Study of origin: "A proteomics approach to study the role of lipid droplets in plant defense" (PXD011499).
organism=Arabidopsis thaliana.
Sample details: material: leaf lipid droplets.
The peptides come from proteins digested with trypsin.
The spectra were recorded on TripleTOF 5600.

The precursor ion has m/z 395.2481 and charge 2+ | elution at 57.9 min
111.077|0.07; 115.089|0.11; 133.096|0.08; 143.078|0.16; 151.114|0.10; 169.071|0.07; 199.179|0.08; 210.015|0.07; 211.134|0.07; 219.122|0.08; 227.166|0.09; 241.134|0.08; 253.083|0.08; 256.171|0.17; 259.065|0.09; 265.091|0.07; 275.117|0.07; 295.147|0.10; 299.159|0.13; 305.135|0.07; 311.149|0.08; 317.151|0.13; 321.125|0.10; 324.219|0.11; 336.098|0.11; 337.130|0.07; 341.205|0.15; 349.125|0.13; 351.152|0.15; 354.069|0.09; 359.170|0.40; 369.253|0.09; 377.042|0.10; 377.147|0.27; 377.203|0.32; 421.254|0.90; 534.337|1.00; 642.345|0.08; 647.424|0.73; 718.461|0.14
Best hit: AALLFVR 95%
Formula: C38H64N10O8
Calculated mass: 788.4909 Da
Error: -11.7 ppm
Matched intensity: 46%
Measured neutral mass: 788.482 Da
Residues whose order the peaks leave open: F5-R7
Annotated peaks: a2 (115.089), b3 (256.171), y5(2+) (324.219), b4 (369.253), y3 (421.254), y4 (534.337), y5 (647.424), y6 (718.461)